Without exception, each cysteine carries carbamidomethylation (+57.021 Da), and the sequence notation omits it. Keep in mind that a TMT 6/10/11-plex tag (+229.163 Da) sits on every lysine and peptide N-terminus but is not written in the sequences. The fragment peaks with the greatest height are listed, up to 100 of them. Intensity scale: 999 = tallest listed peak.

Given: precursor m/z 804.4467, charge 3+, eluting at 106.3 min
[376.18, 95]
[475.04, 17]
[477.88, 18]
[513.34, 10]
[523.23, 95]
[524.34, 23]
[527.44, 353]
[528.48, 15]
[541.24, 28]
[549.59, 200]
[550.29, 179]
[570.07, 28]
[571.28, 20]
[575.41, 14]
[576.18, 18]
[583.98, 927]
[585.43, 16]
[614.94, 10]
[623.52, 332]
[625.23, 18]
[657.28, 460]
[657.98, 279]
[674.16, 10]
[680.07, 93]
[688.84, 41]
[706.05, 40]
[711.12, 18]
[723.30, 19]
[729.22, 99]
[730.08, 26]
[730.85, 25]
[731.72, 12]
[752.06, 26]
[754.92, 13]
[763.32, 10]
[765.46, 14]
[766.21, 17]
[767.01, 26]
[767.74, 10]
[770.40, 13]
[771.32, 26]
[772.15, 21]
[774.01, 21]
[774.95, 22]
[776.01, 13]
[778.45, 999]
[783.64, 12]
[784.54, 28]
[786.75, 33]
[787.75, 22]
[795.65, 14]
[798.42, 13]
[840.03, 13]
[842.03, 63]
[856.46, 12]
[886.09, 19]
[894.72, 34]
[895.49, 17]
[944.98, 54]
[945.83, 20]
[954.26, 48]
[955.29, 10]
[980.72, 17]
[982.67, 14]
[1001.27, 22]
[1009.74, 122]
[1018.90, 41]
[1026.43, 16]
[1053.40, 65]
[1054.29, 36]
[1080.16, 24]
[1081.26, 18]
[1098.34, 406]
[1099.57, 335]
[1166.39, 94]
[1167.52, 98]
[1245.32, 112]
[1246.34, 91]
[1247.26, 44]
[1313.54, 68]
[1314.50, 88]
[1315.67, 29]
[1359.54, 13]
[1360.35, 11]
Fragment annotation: 376.18 y1, 523.23 y2, 524.34 y2 isotope, 527.44 b8 2+, 549.59 y7 2+, 583.98 b9 2+, 623.52 y8 2+, 657.28 b10 2+, 657.98 b4, 680.07 y9 2+, 729.22 b5 or y10 2+, 771.32 y4, 842.03 y12 2+, 944.98 b15 2+, 954.26 b7, 955.29 b7 isotope, 1001.27 y6, 1009.74 b16-H2O 2+ or b16-NH3 2+, 1053.40 b8, 1054.29 b8 isotope, 1098.34 y7, 1166.39 b9, 1245.32 y8, 1246.34 y8 isotope, 1313.54 b10
Best match: LDISAPQVIFPDDFTFK
ID confidence: firm, 99%
Next best: nothing close
Modified residues: only the fixed ones | Formula: C109[13C]8H177N21[15N]2O31 | Mass error: -0.3 ppm | Matched intensity: 60% | Protein's organism: Mus musculus | Stretches of unproven order: L1-S4, P6-Q7, F14-T15

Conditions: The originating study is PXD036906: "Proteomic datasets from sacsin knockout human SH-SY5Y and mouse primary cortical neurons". Organism of origin: Mus musculus. Proteins were subjected to digestion with trypsin. Fragmentation was carried out by CID. Fragment m/z values are accurate only to about 0.5.